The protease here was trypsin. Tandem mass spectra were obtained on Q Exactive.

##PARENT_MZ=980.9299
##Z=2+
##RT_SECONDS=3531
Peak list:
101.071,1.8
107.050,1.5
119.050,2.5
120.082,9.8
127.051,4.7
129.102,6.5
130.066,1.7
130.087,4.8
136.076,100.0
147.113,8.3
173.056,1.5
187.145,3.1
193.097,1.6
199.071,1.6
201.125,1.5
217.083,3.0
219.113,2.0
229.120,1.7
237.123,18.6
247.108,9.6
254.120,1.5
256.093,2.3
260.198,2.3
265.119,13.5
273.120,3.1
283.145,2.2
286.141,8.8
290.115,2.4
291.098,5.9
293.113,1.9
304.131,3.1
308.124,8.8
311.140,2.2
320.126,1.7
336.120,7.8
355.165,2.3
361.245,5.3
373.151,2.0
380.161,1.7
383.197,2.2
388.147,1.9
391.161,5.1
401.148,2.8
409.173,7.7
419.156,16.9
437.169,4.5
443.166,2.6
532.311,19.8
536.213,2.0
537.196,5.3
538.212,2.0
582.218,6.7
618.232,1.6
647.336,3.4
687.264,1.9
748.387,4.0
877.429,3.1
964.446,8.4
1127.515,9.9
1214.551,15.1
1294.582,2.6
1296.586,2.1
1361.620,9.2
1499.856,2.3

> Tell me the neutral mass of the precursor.
A neutral mass of 1959.845 Da follows from (m/z − 1.00728) × 2.

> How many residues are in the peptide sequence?
Residues: 17.

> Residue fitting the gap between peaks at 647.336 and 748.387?
The residue mass of threonine (T) is 101.048, which matches the gap of 101.051.

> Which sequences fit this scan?
N[+0.9840]GYTYFSYSETDGNTIK
Est. probability: 98%

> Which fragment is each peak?
mz,ion
120.082,Imm-F
129.102,y1-H2O+
130.087,y1-NH3+
136.076,Imm-Y
147.113,y1+
173.056,b2+
199.071,int SE-H2O
217.083,int SE
237.123,int YT-CO
247.108,int YT-H2O
260.198,y2+
265.119,int YT
273.120,int GNT
283.145,int YF-CO
308.124,a3+
311.140,int YF
336.120,b3+
361.245,y3+
388.147,int TDGN
409.173,a4+
419.156,b4-H2O+
437.169,b4+
532.311,y5+
582.218,b5-H2O+
647.336,y6+
748.387,y7+
877.429,y8+
1127.515,y10+
1214.551,y11+
1361.620,y12+

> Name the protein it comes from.
Methyl-accepting chemotaxis protein (FUT82_14470, A0AAE6IVU1, Treponema phagedenis), residues 100 to 116 (not unique: other genes encoding it, 1).

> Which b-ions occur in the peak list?
b2, b3 and b4.

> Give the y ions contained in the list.
y1, y2, y3, y5, y6, y7, y8, y10, y11 and y12.

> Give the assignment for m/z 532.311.
The peak at m/z 532.311 comes from y5+, that is, the last 5 residues (GNTIK), charge 1+.